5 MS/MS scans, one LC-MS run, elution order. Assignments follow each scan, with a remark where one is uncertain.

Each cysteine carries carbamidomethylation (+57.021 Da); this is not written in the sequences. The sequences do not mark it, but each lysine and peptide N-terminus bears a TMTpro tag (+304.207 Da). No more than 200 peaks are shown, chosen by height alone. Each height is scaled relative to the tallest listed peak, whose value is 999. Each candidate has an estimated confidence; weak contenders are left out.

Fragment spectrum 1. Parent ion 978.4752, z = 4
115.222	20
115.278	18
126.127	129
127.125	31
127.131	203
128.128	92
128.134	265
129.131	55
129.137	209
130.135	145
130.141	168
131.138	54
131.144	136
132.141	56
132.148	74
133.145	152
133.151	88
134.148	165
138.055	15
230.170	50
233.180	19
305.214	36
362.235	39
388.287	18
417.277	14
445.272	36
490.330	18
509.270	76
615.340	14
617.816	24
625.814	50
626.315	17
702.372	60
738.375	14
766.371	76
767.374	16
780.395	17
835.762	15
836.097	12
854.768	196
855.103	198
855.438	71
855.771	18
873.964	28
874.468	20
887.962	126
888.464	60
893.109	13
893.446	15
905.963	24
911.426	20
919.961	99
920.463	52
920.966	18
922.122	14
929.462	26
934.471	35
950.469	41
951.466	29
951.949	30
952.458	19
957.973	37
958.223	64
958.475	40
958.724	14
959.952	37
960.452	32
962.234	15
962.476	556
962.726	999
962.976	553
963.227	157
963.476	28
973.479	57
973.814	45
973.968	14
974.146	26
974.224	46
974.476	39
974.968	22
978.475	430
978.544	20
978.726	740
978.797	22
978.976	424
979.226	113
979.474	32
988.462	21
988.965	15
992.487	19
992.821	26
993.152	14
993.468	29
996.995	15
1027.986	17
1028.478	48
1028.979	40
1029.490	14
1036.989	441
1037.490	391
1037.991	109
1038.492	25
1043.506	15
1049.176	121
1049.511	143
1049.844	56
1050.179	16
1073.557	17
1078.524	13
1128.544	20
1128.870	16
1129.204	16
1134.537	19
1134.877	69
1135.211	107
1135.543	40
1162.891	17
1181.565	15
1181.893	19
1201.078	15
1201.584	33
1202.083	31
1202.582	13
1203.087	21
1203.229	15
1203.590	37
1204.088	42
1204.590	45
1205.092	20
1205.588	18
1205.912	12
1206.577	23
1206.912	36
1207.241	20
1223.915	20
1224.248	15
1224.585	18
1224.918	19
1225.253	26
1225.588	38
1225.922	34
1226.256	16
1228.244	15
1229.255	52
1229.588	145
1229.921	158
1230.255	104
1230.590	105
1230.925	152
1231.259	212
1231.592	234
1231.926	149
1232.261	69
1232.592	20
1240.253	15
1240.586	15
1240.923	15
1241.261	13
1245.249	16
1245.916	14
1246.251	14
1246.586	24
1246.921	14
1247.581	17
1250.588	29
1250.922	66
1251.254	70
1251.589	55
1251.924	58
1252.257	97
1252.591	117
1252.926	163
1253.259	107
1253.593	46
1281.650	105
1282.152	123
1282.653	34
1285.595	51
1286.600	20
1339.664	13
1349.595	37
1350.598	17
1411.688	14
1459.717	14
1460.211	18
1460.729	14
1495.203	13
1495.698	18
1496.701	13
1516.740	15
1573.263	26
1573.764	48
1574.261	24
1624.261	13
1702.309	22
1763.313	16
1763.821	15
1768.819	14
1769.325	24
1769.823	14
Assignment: GM(+15.99)P(+15.99)GSP(+15.99)GGPGSDGKPGPP(+15.99)GSQGESGRP(+15.99)GP(+15.99)PGPSGPR (unlikely, 35%); anything else (likely, 65%)
Observed mass: 3909.872 Da
Matched peaks: 126.127 is reporter ion, 127.125 is reporter ion, 127.131 is reporter ion, 128.128 is reporter ion, 128.134 is reporter ion, 129.131 is reporter ion, 129.137 is reporter ion, 130.135 is reporter ion, 130.141 is reporter ion, 131.138 is reporter ion, 131.144 is reporter ion, 132.141 is reporter ion, 132.148 is reporter ion, 133.145 is reporter ion, 133.151 is reporter ion, 134.148 is reporter ion, 305.214 is whole tag, 362.235 is b1+, 445.272 is b2-CH4SO+, 490.330 is int GK, 509.270 is b2+, 615.340 is b4-CH4SO+, 625.814 is y13++, 626.315 is y13++ iso1, 702.372 is b5-CH4SO+, 738.375 is a5+, 766.371 is b5+, 767.374 is b5+ iso1, 780.395 is y8+, 835.762 is y23+++, 836.097 is y23+++ iso1, 854.768 is y24+++, 855.103 is y24+++ iso1, 855.438 is y24+++ iso2, 855.771 is y24+++ iso3, 893.109 is y25+++, 893.446 is y25+++ iso1, 911.426 is y19++, 919.961 is b14++, 920.463 is b14++ iso1, 920.966 is b14++ iso2, 922.122 is y26+++, 929.462 is b8-CH4SO+, 950.469 is y10+, 951.466 is y10+ iso1, 959.952 is y20++, 960.452 is y20++ iso1, 962.476 is prec-CH4SO++++, 962.726 is prec-CH4SO++++ iso1, 962.976 is prec-CH4SO++++ iso2, 963.227 is prec-CH4SO++++ iso3, 973.479 is y28+++, 973.814 is y28+++ iso1, 973.968 is prec-H2O++++, 974.146 is y28+++ iso2, 974.224 is prec-NH3++++, 974.476 is prec-NH3++++ iso1, 978.475 is prec++++, 978.726 is prec++++ iso1, 978.976 is prec++++ iso2, 979.226 is prec++++ iso3, 988.462 is y21++, 988.965 is y21++ iso1, 992.487 is y29+++, 992.821 is y29+++ iso1, 993.152 is y29+++ iso2, 993.468 is b8+, 996.995 is b16++, 1027.986 is y22-H2O++, 1028.478 is y22-NH3++, 1028.979 is y22-NH3++ iso1, 1029.490 is y22-NH3++ iso2, 1036.989 is y22++, 1037.490 is y22++ iso1, 1037.991 is y22++ iso2, 1038.492 is y22++ iso3, 1049.176 is y31+++, 1049.511 is y31+++ iso1, 1049.844 is y31+++ iso2, 1050.179 is y31+++ iso3, 1134.877 is y34+++, 1135.211 is y34+++ iso1, 1135.543 is y34+++ iso2, 1229.588 is b21-NH3++, 1281.650 is y24++, 1282.152 is y24++ iso1, 1282.653 is y24++ iso2, 1285.595 is b12-CH4SO+, 1286.600 is b12-CH4SO+ iso1, 1349.595 is b12+, 1350.598 is b12+ iso1, 1459.717 is y28++, 1460.211 is y28++ iso1, 1516.740 is y30++, 1573.263 is y31++, 1573.764 is y31++ iso1, 1574.261 is y31++ iso2

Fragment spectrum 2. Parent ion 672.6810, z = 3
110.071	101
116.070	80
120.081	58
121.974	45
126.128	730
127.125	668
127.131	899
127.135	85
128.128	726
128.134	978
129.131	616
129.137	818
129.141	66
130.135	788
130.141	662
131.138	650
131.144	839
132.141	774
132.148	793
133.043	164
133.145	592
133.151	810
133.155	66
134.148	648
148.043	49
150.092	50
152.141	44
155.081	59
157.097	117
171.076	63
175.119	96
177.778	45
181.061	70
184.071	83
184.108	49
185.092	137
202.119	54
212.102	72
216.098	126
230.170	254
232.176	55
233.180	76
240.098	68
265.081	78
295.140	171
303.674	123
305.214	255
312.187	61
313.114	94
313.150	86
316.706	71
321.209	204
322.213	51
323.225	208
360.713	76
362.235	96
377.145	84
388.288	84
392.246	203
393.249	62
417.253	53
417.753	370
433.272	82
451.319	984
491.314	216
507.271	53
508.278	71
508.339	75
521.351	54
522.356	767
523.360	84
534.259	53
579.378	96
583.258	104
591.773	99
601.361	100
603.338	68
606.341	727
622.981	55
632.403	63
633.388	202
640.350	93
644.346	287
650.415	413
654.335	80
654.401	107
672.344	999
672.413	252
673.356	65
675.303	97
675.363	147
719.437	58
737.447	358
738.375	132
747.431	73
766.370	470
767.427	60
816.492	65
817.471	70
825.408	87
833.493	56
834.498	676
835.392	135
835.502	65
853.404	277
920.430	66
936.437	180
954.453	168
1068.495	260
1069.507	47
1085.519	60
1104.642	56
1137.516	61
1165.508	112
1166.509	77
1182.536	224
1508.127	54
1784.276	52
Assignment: SVDCSTNNPSQAK (confident, 99%)
Chemical formula: C70[13C]14H140N20[15N]4O30S | Theoretical neutral mass: 2015.0239 Da | Organism: Homo sapiens | Observed mass: 2015.021 Da | Peptide ends: one end was not made by the enzyme
Matched peaks: 126.128 is reporter ion, 127.125 is reporter ion, 127.131 is reporter ion, 127.135 is reporter ion, 128.128 is reporter ion, 128.134 is reporter ion, 129.131 is reporter ion, 129.137 is reporter ion, 129.141 is reporter ion, 130.135 is reporter ion, 130.141 is reporter ion, 131.138 is reporter ion, 131.144 is reporter ion, 132.141 is reporter ion, 132.148 is reporter ion, 133.043 is imm. C(cam), 133.145 is reporter ion, 133.151 is reporter ion, 133.155 is reporter ion, 134.148 is reporter ion, 157.097 is int PS-CO, 184.108 is int NP-CO, 185.092 is int PS, 212.102 is int NP, 216.098 is int TN, 295.140 is int PSQ-H2O, 305.214 is whole tag, 313.150 is int PSQ, 360.713 is y4-NH3++, 392.246 is b1+, 393.249 is b1+ iso1, 417.753 is y5++, 451.319 is y1+, 491.314 is b2+, 522.356 is y2+, 523.360 is y2+ iso1, 606.341 is b3+, 632.403 is y3-H2O+, 633.388 is y3-NH3+, 650.415 is y3+, 719.437 is y4-H2O+, 737.447 is y4+, 738.375 is a4+, 766.370 is b4+, 816.492 is y5-H2O+, 817.471 is y5-NH3+, 825.408 is a5+, 834.498 is y5+, 835.392 is b5-H2O+, 835.502 is y5+ iso1, 853.404 is b5+, 936.437 is b6-H2O+, 954.453 is b6+, 1068.495 is b7+, 1069.507 is b7+ iso1, 1165.508 is b8-NH3+, 1166.509 is b8-NH3+ iso1, 1182.536 is b8+

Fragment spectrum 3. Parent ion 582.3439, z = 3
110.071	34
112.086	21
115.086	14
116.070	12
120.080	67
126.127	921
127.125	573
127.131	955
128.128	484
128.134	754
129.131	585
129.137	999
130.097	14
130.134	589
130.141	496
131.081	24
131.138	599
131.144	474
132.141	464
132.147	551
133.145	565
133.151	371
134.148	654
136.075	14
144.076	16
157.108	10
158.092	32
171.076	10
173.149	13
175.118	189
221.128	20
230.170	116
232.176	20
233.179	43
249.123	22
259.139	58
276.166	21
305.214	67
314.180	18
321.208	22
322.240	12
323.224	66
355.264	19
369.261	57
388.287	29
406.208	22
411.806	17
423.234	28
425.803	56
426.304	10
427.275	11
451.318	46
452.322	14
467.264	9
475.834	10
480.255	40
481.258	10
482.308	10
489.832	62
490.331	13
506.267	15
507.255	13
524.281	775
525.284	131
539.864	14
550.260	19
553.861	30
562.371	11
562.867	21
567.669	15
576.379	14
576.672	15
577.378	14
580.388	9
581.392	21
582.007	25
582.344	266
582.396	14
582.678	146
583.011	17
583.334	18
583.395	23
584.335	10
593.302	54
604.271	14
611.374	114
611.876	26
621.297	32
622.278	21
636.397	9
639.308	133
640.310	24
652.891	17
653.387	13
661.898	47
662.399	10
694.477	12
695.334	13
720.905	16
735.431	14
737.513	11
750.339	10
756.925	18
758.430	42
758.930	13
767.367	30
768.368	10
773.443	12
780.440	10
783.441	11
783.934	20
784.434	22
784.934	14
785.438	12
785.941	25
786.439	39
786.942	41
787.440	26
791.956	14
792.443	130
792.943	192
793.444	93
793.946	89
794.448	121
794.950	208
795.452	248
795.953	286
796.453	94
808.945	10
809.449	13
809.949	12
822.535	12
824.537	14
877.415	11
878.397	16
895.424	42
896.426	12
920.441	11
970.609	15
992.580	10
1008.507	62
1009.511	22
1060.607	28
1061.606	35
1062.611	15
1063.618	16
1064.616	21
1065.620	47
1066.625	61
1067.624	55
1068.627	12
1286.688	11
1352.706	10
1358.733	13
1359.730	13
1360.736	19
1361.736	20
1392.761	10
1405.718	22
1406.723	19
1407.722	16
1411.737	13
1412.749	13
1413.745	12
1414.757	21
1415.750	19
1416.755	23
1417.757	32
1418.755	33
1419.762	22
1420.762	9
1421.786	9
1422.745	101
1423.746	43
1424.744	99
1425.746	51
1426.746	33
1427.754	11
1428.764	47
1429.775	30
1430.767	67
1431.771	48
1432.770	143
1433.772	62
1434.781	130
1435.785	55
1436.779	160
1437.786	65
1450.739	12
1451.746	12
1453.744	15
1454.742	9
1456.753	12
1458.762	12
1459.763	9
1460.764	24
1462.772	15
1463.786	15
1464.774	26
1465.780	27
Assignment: KIQQN(+0.98)TFTR (confident, 99%)
Chemical formula: C65[13C]14H131N17[15N]4O22 | Theoretical neutral mass: 1744.0129 Da | Observed mass: 1744.010 Da
Matched peaks: 112.086 is imm. R-NH3, 120.080 is imm. F, 126.127 is reporter ion, 127.125 is reporter ion, 127.131 is reporter ion, 128.128 is reporter ion, 128.134 is reporter ion, 129.131 is reporter ion, 129.137 is reporter ion, 130.134 is reporter ion, 130.141 is reporter ion, 131.138 is reporter ion, 131.144 is reporter ion, 132.141 is reporter ion, 132.147 is reporter ion, 133.145 is reporter ion, 133.151 is reporter ion, 134.148 is reporter ion, 157.108 is y1-H2O+, 158.092 is y1-NH3+, 175.118 is y1+, 259.139 is y2-NH3+, 276.166 is y2+, 305.214 is whole tag, 369.261 is b1++, 406.208 is y3-NH3+, 423.234 is y3+, 425.803 is b2++, 426.304 is b2++ iso1, 489.832 is b3++, 490.331 is b3++ iso1, 506.267 is y4-H2O+, 507.255 is y4-NH3+, 524.281 is y4+, 525.284 is y4+ iso1, 553.861 is b4++, 576.672 is prec-NH3+++, 582.344 is prec+++, 582.678 is prec+++ iso1, 583.011 is prec+++ iso2, 611.374 is b5++, 611.876 is b5++ iso1, 621.297 is y5-H2O+, 622.278 is y5-NH3+, 639.308 is y5+, 640.310 is y5+ iso1, 652.891 is b6-H2O++, 653.387 is b6-H2O++ iso1, 661.898 is b6++, 662.399 is b6++ iso1, 735.431 is b7++, 737.513 is b1+, 750.339 is y6-NH3+, 767.367 is y6+, 768.368 is y6+ iso1, 877.415 is y7-H2O+, 878.397 is y7-NH3+, 895.424 is y7+, 896.426 is y7+ iso1, 1008.507 is y8+, 1009.511 is y8+ iso1

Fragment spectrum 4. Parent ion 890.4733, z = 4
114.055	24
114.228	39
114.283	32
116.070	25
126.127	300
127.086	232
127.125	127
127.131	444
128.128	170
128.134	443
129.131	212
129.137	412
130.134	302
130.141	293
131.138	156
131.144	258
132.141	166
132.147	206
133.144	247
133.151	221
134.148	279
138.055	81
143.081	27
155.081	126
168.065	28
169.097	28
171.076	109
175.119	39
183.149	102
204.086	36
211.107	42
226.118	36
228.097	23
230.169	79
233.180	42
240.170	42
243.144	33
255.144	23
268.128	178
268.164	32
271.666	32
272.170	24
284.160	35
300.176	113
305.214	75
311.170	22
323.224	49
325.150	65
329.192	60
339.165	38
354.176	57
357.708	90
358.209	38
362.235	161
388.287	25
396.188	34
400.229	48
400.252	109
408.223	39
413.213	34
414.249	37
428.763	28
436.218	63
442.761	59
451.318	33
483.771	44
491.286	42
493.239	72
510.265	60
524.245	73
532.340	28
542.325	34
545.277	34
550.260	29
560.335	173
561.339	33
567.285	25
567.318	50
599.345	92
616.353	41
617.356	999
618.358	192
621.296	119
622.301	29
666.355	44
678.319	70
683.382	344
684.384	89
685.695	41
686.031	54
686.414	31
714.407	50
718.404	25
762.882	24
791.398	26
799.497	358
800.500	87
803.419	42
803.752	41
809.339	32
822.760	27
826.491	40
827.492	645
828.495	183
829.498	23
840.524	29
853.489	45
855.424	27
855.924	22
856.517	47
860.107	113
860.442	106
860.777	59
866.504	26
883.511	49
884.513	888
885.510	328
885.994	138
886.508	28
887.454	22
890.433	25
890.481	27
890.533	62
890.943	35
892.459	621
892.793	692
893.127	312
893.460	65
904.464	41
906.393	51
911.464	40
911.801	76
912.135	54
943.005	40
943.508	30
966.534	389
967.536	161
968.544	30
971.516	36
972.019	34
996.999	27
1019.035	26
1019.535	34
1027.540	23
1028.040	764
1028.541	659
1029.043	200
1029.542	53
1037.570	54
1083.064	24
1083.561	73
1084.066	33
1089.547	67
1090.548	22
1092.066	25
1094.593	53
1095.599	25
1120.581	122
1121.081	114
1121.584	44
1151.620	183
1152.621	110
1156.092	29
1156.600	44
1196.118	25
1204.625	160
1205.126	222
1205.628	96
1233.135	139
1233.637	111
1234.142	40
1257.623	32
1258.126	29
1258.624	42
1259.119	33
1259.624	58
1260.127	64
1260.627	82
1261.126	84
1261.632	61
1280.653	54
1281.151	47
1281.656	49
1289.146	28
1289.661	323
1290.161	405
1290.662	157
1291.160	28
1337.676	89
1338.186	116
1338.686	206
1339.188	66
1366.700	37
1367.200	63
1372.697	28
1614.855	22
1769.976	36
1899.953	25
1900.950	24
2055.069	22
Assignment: GPTGPIGPP(+15.99)GPAGQP(+15.99)GDKGEGGAP(+15.99)GLP(+15.99)GIAGPR (likely, 70%); anything else (unlikely, 30%)
Observed mass: 3557.864 Da
Matched peaks: 126.127 is reporter ion, 127.086 is int GP-CO, 127.125 is reporter ion, 127.131 is reporter ion, 128.128 is reporter ion, 128.134 is reporter ion, 129.131 is reporter ion, 129.137 is reporter ion, 130.134 is reporter ion, 130.141 is reporter ion, 131.138 is reporter ion, 131.144 is reporter ion, 132.141 is reporter ion, 132.147 is reporter ion, 133.144 is reporter ion, 133.151 is reporter ion, 134.148 is reporter ion, 143.081 is int P(+15.99)G-CO, 155.081 is int GP, 169.097 is int PA, 171.076 is int P(+15.99)G, 175.119 is y1+, 211.107 is int PP(+15.99), 226.118 is int GPA, 255.144 is y2-NH3+, 268.128 is int GPP(+15.99), 268.164 is int GPI, 284.160 is int P(+15.99)GL, 305.214 is whole tag, 325.150 is int GPP(+15.99)G, 329.192 is y3+, 339.165 is int P(+15.99)GPA, 354.176 is int PAGQ, 362.235 is b1+, 396.188 is int P(+15.99)GPAG, 400.229 is y4+, 436.218 is int PP(+15.99)GPA, 483.771 is y10++, 493.239 is int PP(+15.99)GPAG, 524.245 is int P(+15.99)GPAGQ, 532.340 is a3+, 542.325 is b3-H2O+, 560.335 is b3+, 561.339 is b3+ iso1, 599.345 is b4-H2O+, 617.356 is b4+, 618.358 is b4+ iso1, 666.355 is y7-NH3+, 683.382 is y7+, 684.384 is y7+ iso1, 685.695 is y19+++, 686.031 is y19+++ iso1, 686.414 is a5+, 714.407 is b5+, 718.404 is int P(+15.99)GDK, 799.497 is a6+, 800.500 is a6+ iso1, 803.419 is y23+++, 803.752 is y23+++ iso1, 827.492 is b6+, 828.495 is b6+ iso1, 829.498 is b6+ iso2, 853.489 is y9+, 856.517 is a7+, 860.107 is y25+++, 860.442 is y25+++ iso1, 860.777 is y25+++ iso2, 866.504 is b7-H2O+, 884.513 is b7+, 885.510 is b7+ iso1, 886.508 is b7+ iso2, 892.459 is y26+++, 892.793 is y26+++ iso1, 893.127 is y26+++ iso2, 893.460 is y26+++ iso3, 904.464 is int P(+15.99)GDKGE, 911.464 is y27+++, 911.801 is y27+++ iso1, 912.135 is y27+++ iso2, 943.005 is y17++, 943.508 is y17++ iso1, 966.534 is y10+, 967.536 is y10+ iso1, 968.544 is y10+ iso2, 971.516 is y18++, 972.019 is y18++ iso1, 1019.035 is y19-H2O++, 1019.535 is y19-H2O++ iso1, 1028.040 is y19++, 1028.541 is y19++ iso1, 1029.043 is y19++ iso2, 1029.542 is y19++ iso3, 1037.570 is y11+, 1083.064 is y20-H2O++, 1083.561 is y20-NH3++, 1084.066 is y20-NH3++ iso1, 1092.066 is y20++, 1094.593 is y12+, 1095.599 is y12+ iso1, 1120.581 is y21++, 1121.081 is y21++ iso1, 1121.584 is y21++ iso2, 1156.092 is y22++, 1156.600 is y22++ iso1, 1196.118 is b20-NH3++, 1204.625 is b20++, 1205.126 is b20++ iso1, 1205.628 is b20++ iso2, 1233.135 is b21++, 1233.637 is b21++ iso1, 1234.142 is b21++ iso2, 1280.653 is y14+, 1281.656 is y14+ iso1, 1289.661 is y25++, 1290.161 is y25++ iso1, 1290.662 is y25++ iso2, 1291.160 is y25++ iso3, 1337.676 is y15+, 1366.700 is y27++, 1367.200 is y27++ iso1, 1769.976 is y16+, 2055.069 is y19+

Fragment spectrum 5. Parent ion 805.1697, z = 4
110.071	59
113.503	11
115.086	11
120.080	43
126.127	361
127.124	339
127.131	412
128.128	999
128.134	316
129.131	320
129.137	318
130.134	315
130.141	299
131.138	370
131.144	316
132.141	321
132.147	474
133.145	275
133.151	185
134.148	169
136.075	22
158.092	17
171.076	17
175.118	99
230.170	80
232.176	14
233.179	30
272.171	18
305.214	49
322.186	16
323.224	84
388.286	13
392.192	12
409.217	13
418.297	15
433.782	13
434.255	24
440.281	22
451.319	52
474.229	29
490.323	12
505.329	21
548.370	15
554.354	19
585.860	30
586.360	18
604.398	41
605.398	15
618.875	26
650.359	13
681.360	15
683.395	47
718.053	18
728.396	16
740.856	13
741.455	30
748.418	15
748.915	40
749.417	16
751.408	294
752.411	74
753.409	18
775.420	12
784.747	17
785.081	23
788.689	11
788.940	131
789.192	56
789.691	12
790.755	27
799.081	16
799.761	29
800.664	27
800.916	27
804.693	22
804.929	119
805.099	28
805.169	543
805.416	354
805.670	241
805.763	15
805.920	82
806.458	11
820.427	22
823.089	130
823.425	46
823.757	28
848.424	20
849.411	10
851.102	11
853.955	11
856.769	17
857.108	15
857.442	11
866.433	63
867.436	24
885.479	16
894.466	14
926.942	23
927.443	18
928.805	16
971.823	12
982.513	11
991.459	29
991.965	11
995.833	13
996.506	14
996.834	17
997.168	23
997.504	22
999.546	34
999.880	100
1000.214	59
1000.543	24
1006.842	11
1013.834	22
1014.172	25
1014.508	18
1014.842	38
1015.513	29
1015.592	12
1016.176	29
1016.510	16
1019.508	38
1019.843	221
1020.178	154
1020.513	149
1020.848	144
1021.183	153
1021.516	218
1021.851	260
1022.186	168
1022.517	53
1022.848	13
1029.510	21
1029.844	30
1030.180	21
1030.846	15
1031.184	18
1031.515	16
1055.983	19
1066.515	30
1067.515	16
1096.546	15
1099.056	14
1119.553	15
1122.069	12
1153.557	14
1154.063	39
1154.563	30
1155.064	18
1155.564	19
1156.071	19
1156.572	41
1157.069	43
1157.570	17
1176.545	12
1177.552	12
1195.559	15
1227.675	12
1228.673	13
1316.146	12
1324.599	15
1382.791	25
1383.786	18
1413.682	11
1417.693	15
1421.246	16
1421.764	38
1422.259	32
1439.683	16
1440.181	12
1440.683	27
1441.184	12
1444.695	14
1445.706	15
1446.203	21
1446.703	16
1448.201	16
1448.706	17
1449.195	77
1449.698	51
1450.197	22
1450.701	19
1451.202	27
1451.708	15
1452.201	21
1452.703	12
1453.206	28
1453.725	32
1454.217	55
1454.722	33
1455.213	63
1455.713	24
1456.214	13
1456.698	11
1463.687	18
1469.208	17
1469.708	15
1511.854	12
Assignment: EKLQEEMLQREEAEN(+0.98)TLQSFR (confident, 99%)
Chemical formula: C125[13C]14H227N33[15N]4O47S | Theoretical neutral mass: 3216.6582 Da | Organism: Homo sapiens | Observed mass: 3216.650 Da
Matched peaks: 120.080 is imm. F, 126.127 is reporter ion, 127.124 is reporter ion, 127.131 is reporter ion, 128.128 is reporter ion, 128.134 is reporter ion, 129.131 is reporter ion, 129.137 is reporter ion, 130.134 is reporter ion, 130.141 is reporter ion, 131.138 is reporter ion, 131.144 is reporter ion, 132.141 is reporter ion, 132.147 is reporter ion, 133.145 is reporter ion, 133.151 is reporter ion, 134.148 is reporter ion, 158.092 is y1-NH3+, 175.118 is y1+, 305.214 is whole tag, 322.186 is y2+, 392.192 is y3-NH3+, 409.217 is y3+, 433.782 is b2++, 434.255 is b1+, 490.323 is b3++, 554.354 is b4++, 618.875 is b5++, 650.359 is y5+, 683.395 is b6++, 718.053 is b12+++, 740.856 is y12++, 748.915 is b7++, 749.417 is b7++ iso1, 751.408 is y6+, 752.411 is y6+ iso1, 753.409 is y6+ iso2, 784.747 is b14+++, 785.081 is b14+++ iso1, 800.664 is prec-H2O++++, 800.916 is prec-NH3++++, 805.169 is prec++++, 805.416 is prec++++ iso1, 805.670 is prec++++ iso2, 805.920 is prec++++ iso3, 823.089 is b15+++, 823.425 is b15+++ iso1, 823.757 is b15+++ iso2, 848.424 is y7-H2O+, 849.411 is y7-NH3+, 856.769 is b16+++, 857.108 is b16+++ iso1, 857.442 is b16+++ iso2, 866.433 is y7+, 867.436 is y7+ iso1, 894.466 is b17+++, 926.942 is y15++, 927.443 is y15++ iso1, 928.805 is y20+++, 991.459 is y16++, 991.965 is y16++ iso1, 1055.983 is y17++, 1066.515 is y9+, 1067.515 is y9+ iso1, 1195.559 is y10+, 1324.599 is y11+

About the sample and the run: Sample origin: Homo sapiens. Protein cleavage by trypsin. MS instrument: Orbitrap Exploris 480 | fragmentation: HCD.